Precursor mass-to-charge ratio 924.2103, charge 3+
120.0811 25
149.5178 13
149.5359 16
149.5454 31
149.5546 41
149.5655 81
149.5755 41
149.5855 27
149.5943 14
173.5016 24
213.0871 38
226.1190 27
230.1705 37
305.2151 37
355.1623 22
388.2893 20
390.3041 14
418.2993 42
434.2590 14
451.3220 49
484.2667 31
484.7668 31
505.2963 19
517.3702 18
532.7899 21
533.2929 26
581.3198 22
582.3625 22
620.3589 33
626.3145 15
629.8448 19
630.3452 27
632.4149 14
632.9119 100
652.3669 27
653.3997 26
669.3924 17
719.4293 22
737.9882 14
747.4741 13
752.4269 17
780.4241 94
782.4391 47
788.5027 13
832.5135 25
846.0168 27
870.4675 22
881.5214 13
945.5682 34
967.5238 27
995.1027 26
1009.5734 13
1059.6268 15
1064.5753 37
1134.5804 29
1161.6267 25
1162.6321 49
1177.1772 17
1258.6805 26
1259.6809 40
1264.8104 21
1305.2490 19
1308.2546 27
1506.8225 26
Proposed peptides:
#1 [+304.2071]-LSDVLK[+304.2071]PLTDAQVEAMK[+304.2071] (prob. 0.99)
Modifications: a TMTpro tag on the N-terminus, a TMTpro tag on K6 and a TMTpro tag on K17
Calculated mass: 2769.6132 Da
Precursor error: -1.5 ppm
Intensity explained: 37%
Bonds covered: 14 of 16
Taxon: Mus musculus
Stretches of unproven order: S2-D3, P7-L8
Identified fragments: 632.9119 is b(6)(2+); 451.3220 is y(1); 782.4391 is y(4); 418.2993 is b(1); 305.2151 is cleaved tag; 945.5682 is b(12)(2+); 620.3589 is b(3); 846.0168 is b(10)(2+); 653.3997 is y(3); 1506.8225 is y(11); 995.1027 is b(13)(2+); 832.5135 is b(5); 582.3625 is y(2); 719.4293 is b(4); 1264.8104 is b(6); 505.2963 is y(6)(2+); 1177.1772 is y(16)(2+); 1059.6268 is b(14)(2+); 626.3145 is internal-PLTDAQ; 737.9882 is b(8)(2+); 390.3041 is a(1); 881.5214 is y(5); 1009.5734 is y(6); 788.5027 is b(9)(2+)

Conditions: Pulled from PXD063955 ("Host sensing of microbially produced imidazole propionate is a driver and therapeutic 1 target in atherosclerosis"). Material from Mus musculus was analysed. Proteolysis: trypsin. Instrument: Orbitrap Fusion, HCD.